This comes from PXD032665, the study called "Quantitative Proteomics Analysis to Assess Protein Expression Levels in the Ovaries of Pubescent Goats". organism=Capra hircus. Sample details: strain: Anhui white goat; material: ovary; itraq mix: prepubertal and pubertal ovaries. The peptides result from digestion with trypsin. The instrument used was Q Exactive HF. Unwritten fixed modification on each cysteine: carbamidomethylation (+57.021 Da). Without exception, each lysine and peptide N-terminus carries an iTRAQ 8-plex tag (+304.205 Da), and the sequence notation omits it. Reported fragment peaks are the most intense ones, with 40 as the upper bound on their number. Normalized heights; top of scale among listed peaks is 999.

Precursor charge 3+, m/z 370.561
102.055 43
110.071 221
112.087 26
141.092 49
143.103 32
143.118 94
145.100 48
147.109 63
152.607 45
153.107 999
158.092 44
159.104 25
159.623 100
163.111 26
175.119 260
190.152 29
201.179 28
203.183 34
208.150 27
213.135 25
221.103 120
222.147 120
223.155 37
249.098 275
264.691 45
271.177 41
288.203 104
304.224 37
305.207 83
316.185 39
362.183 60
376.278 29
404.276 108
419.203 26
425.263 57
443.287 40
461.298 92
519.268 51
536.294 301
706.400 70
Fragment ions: 175.119 = y1, 288.203 = y2, 425.263 = y3, 213.135 = y3++, 536.294 = y4, 706.400 = y6, 461.298 = b2, 158.092 = y1-NH3, 271.177 = y2-NH3, 519.268 = y4-NH3, 316.185 = y5-H2O++, 362.183 = internal LE[Dehydrated]H, 419.203 = internal GLE[Dehydrated]H, 110.071 = Imm-H, 112.087 = Imm-R-NH3
First choice: VGLE[Dehydrated]HLR (prob. 90%)
Modifications: dehydration on E4
Formula: C43[13C]7H84N15[15N]O12
Calculated mass: 1108.6660 Da
Backbone bonds with an ion: 6 of 6
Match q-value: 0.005
Observed mass: 1108.661 Da